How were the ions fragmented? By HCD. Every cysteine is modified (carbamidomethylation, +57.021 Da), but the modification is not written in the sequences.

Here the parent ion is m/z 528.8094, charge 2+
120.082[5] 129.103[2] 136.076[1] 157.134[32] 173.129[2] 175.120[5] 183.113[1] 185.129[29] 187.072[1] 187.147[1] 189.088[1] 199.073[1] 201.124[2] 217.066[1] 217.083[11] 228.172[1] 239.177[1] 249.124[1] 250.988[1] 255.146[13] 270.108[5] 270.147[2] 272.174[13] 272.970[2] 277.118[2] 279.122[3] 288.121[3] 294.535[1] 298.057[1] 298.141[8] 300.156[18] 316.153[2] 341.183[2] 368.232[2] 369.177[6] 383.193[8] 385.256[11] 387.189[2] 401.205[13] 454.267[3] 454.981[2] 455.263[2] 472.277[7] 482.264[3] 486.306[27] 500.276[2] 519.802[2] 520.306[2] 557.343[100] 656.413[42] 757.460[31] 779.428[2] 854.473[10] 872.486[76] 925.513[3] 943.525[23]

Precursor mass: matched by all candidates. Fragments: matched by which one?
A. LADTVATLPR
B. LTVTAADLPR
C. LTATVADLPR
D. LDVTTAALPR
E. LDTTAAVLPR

A, which is LADTVATLPR. Count of matched b and y ions: 13 for A, 5 for B, 5 for C, 4 for D and 4 for E.

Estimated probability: 0.99
Interpreted peaks: 157.134 -> a2 | 173.129 -> internal TV-CO | 175.120 -> y1 | 183.113 -> internal TV-H2O | 185.129 -> b2 | 187.072 -> internal AD | 189.088 -> internal DT-CO | 199.073 -> internal DT-H2O | 201.124 -> internal TV | 217.083 -> internal DT | 255.146 -> y2-NH3 | 270.108 -> internal ADT-H2O | 272.174 -> y2 | 288.121 -> internal ADT | 298.141 -> internal DTV-H2O | 300.156 -> b3 | 316.153 -> internal DTV | 368.232 -> y3-NH3 | 383.193 -> b4-H2O | 385.256 -> y3 | 387.189 -> internal ADTV | 401.205 -> b4 | 472.277 -> a5 | 482.264 -> b5-H2O | 486.306 -> y4 | 500.276 -> b5 | 519.802 -> precursor-H2O²⁺ | 520.306 -> precursor-H2O²⁺ isotope | 557.343 -> y5 | 656.413 -> y6 | 757.460 -> y7 | 854.473 -> y8-H2O | 872.486 -> y8 | 925.513 -> y9-H2O | 943.525 -> y9